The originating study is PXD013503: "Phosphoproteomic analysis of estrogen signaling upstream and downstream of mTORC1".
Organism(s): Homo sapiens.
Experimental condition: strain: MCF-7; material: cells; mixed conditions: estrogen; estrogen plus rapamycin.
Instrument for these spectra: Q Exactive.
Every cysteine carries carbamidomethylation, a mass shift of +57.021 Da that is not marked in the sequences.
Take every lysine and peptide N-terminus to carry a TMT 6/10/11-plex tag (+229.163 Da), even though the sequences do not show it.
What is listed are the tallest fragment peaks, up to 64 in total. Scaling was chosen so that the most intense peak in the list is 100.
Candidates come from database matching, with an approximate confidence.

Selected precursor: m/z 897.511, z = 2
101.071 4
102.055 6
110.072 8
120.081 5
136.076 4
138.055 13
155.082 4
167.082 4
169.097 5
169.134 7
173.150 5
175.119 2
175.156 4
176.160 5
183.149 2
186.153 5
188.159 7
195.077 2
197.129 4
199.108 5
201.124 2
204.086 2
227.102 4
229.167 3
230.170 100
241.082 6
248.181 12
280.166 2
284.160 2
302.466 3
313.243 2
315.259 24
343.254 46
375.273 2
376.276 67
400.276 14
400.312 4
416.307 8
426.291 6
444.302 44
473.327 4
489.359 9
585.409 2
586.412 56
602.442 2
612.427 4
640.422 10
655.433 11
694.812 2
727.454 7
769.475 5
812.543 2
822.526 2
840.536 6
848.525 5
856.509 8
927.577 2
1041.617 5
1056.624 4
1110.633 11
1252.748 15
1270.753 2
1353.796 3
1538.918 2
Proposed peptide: LTPVSLSNS[+79.9663]PIK - 99%
Chemical formula: C72[13C]8H139N16[15N]2O25P
Calculated mass: 1793.0105 Da
Cleavages seen: 10 of 11
Taxon: Homo sapiens
Measured neutral mass: 1793.007 Da
Order not shown by the fragments: P3-V4
Marked peaks:
mz,ion
169.134,int. PV-CO
197.129,int. PV
199.108,int. TP
201.124,int. SL
230.170,whole tag
284.160,int. PVS
315.259,a1
343.254,b1
376.276,y1
416.307,a2
426.291,b2-H2O
444.302,b2
489.359,y2
586.412,y3
612.427,a4
640.422,b4
655.433,y4-H3PO4
727.454,b5
769.475,y5-H3PO4
812.543,a6
822.526,b6-H2O
840.536,b6
848.525,prec-H3PO4++
856.509,y6-H3PO4
927.577,b7
1041.617,b8
1056.624,y8-H3PO4
1110.633,b9-H3PO4
1252.748,y10-H3PO4
1353.796,y11-H3PO4